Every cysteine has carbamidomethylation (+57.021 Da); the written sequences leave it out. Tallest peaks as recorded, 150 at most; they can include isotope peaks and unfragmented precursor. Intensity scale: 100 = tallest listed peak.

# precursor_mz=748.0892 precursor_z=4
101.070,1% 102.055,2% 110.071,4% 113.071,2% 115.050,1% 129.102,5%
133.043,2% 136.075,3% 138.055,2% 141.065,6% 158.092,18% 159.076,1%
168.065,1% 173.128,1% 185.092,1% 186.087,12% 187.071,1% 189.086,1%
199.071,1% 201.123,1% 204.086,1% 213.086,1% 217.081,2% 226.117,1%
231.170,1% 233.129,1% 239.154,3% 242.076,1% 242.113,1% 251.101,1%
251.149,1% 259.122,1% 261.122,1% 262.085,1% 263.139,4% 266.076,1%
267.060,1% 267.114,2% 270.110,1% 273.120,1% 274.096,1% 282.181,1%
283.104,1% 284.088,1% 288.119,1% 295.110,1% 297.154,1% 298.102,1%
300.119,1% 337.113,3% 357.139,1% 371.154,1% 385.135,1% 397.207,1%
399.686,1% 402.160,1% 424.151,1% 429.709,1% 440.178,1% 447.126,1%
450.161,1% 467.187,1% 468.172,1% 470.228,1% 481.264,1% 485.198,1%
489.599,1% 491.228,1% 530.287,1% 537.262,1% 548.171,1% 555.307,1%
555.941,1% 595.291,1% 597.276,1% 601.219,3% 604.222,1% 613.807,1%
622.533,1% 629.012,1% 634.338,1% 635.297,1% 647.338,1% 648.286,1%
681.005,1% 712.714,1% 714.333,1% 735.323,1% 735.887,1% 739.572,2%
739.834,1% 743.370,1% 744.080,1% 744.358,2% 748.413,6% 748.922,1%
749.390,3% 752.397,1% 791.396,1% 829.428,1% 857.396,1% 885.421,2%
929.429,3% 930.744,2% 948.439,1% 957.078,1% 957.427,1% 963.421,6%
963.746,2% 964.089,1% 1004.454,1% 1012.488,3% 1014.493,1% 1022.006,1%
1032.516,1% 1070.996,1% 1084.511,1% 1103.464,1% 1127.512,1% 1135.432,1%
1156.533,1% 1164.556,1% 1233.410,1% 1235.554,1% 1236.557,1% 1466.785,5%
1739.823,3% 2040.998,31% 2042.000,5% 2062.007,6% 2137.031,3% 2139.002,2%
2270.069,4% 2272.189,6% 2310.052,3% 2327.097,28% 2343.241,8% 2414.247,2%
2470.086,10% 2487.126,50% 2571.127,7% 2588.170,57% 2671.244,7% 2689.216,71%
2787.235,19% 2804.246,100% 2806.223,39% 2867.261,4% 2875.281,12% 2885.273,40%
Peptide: NADTTCGNDWVCEHRWRQIRNMVA (prob. 90%)
PTMs: only the fixed ones
Elemental formula: C123H189N43O39S3
Precursor error: -0.4 ppm
Explained intensity: 66%
Cleavages seen: 9 of 23
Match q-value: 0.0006
Labelled peaks: 101.07 is immonium Q | 102.06 is immonium E | 110.07 is immonium H | 133.04 is immonium C(cam) | 158.09 is a2 | 159.08 is int(AD-CO) | 186.09 is b2 | 187.07 is int(AD) | 189.09 is int(DT-CO) | 199.07 is int(DT-H2O) | 217.08 is int(DT) | 262.09 is int(TC) | 270.11 is int(ADT-H2O) | 273.12 is a3 | 283.10 is b3-H2O | 284.09 is b3-NH3 | 288.12 is int(ADT) | 385.14 is b4-NH3 | 402.16 is b4 | 447.13 is int(CGND) | 485.20 is b5-H2O | 489.60 is y11(3+) | 681.01 is y15(3+) | 1012.49 is y15-NH3(2+) | 1235.55 is y19-NH3(2+) | 1466.79 is y11 | 2041.00 is y15 | 2042.00 is y15 isotope | 2139.00 is y16-NH3 | 2270.07 is y17 | 2310.05 is y18-NH3 | 2327.10 is y18 | 2470.09 is y19-NH3 | 2487.13 is y19 | 2571.13 is y20-NH3 | 2588.17 is y20 | 2689.22 is y21 | 2787.24 is y22-NH3 | 2804.25 is y22 | 2875.28 is y23

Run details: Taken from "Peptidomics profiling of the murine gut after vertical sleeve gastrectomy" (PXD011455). The material is from Mus musculus. Tissue homogenised in 6M guanidine HCl, proteins precipitated with 80% acetonitrile, HLB micro-elution SPE, reduction and alkylation; nano and normal flow LC-MS/MS on Ultimate 3000 with Q Exactive Plus, data-dependent acquisition, intact peptide search. Experimental condition: extract: 80% acetonitrile supernatant, HLB solid phase extraction, reduced and alkylated peptides. Measurement was carried out with no protease digestion.